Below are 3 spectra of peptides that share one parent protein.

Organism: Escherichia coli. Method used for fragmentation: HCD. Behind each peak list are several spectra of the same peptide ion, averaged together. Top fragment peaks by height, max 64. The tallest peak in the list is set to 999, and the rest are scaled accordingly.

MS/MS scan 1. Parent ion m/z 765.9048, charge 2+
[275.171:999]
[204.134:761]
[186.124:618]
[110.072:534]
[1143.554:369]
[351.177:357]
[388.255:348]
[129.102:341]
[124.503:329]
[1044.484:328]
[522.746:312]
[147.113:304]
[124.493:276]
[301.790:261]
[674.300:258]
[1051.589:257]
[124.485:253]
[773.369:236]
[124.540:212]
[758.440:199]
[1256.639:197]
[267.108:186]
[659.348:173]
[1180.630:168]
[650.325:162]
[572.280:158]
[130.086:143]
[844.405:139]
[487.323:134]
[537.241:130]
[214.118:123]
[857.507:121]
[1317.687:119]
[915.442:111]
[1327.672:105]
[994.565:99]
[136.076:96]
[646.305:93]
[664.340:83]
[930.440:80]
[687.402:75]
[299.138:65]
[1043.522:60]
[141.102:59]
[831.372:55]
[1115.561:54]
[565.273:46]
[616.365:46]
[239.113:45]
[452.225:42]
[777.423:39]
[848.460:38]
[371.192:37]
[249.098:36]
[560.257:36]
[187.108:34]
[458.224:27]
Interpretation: [Carbamidomethyl]-GVHEGHVAAEVIAGK [99%]
Peak identities: 110.072 [immonium H], 129.102 [y1-H2O], 130.086 [y1-NH3], 147.113 [y1], 186.124 [a2], 187.108 [y2-NH3], 204.134 [y2], 214.118 [b2], 239.113 [int(HE-CO)], 249.098 [int(HE-H2O)], 267.108 [int(HE)], 275.171 [y3], 351.177 [b3], 371.192 [int(VAAE)], 388.255 [y4], 458.224 [b9++], 487.323 [y5], 522.746 [b10++], 537.241 [b5], 572.280 [b11++], 616.365 [y6], 646.305 [a6], 659.348 [y13++], 664.340 [b13++], 674.300 [b6], 687.402 [y7], 758.440 [y8], 773.369 [b7], 844.405 [b8], 857.507 [y9], 915.442 [b9], 994.565 [y10], 1044.484 [b10], 1051.589 [y11], 1115.561 [a11], 1143.554 [b11], 1180.630 [y12], 1256.639 [b12], 1317.687 [y13], 1327.672 [b13]

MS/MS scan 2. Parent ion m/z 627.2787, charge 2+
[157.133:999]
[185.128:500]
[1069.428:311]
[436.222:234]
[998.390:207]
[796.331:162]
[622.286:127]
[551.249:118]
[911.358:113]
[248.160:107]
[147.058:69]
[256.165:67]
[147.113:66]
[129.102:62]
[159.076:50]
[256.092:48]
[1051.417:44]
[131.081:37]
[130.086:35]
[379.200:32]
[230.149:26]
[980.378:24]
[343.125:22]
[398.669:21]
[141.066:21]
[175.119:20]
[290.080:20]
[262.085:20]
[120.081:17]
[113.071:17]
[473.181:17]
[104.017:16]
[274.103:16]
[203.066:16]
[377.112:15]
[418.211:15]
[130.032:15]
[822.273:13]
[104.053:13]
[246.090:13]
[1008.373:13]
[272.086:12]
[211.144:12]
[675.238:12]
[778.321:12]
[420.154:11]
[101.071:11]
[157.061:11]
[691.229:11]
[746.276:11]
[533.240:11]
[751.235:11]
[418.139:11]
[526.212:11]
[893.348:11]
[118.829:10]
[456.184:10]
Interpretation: AIASDC[Propionamide]ADGMTK [99%]
Peak identities: 104.053 [immonium M], 129.102 [y1-H2O], 130.086 [y1-NH3], 131.081 [int(AS-CO)], 141.066 [int(AS-H2O)], 147.113 [y1], 157.133 [a2], 159.076 [int(AS)], 185.128 [b2], 203.066 [int(SD)], 230.149 [y2-H2O], 246.090 [int(C[Propionamide]A)], 248.160 [y2], 256.092 [int(ASD-H2O)], 256.165 [b3], 262.085 [int(DC[Propionamide]-CO)], 274.103 [int(ASD)], 290.080 [int(DC[Propionamide])], 377.112 [int(SDC[Propionamide])], 379.200 [y3], 398.669 [y7++], 418.139 [int(C[Propionamide]ADG)], 418.211 [y4-H2O], 436.222 [y4], 456.184 [y8++], 526.212 [y10-H2O++], 533.240 [y5-H2O], 551.249 [y5], 622.286 [y6], 778.321 [y7-H2O], 796.331 [y7], 893.348 [y8-H2O], 911.358 [y8], 980.378 [y9-H2O], 998.390 [y9], 1051.417 [y10-H2O], 1069.428 [y10]

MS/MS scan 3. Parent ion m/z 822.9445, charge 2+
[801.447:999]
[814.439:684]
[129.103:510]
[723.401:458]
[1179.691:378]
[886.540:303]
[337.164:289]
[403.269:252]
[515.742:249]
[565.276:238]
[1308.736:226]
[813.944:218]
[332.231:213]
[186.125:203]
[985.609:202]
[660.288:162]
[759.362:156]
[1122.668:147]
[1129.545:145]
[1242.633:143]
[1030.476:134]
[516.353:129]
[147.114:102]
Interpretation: [Carbamyl]-GVHEGHVAAEVIAGKK [99%]
Peak identities: 129.103 [y1-H2O], 147.114 [y1], 186.125 [int(GK)], 332.231 [y3], 337.164 [b3], 403.269 [y4], 515.742 [b10++], 516.353 [y5], 565.276 [b11++], 660.288 [b6], 723.401 [y14++], 759.362 [b7], 813.944 [precursor-H2O++], 814.439 [precursor-NH3++], 886.540 [y9], 985.609 [y10], 1030.476 [b10], 1122.668 [y11], 1129.545 [b11], 1179.691 [y12], 1242.633 [b12], 1308.736 [y13]

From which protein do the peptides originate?
Dihydrolipoyl dehydrogenase (lpdA, P0A9P0).

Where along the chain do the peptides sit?
GVHEGHVAAEVIAGK (324-338), GVHEGHVAAEVIAGKK (324-339), AIASDCADGMTK (387-398).

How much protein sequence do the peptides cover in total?
They account for 28 of the protein's 474 residues (6%).